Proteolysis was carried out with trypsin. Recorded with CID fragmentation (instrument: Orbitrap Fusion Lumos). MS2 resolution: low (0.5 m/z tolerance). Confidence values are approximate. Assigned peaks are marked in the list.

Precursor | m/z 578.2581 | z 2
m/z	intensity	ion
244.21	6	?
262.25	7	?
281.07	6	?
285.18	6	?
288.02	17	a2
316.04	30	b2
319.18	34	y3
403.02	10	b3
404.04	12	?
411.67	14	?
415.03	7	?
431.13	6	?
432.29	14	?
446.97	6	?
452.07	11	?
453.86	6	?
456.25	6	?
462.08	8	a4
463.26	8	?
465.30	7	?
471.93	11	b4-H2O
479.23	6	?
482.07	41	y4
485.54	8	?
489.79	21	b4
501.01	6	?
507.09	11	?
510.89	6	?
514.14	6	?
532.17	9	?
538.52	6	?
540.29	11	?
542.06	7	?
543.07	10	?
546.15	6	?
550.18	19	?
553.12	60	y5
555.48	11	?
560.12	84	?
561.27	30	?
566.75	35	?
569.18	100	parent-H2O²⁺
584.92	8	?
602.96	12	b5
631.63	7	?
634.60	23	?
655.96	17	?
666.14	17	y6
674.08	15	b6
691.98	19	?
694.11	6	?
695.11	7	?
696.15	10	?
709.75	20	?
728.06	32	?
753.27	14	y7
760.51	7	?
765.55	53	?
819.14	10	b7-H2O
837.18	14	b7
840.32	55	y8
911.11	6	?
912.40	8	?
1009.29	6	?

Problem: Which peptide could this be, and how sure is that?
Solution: SC[Nethylmaleimide]SSLAYGSR, probability 0.99

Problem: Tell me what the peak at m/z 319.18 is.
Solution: You are looking at y3 at m/z 319.18, which corresponds to the last 3 residues (GSR), charge 1+.

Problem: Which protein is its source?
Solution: Keratin-associated protein (Krtap13-23, A0A571BEP9), residues 148 to 157 (not unique: other genes encoding it, 2).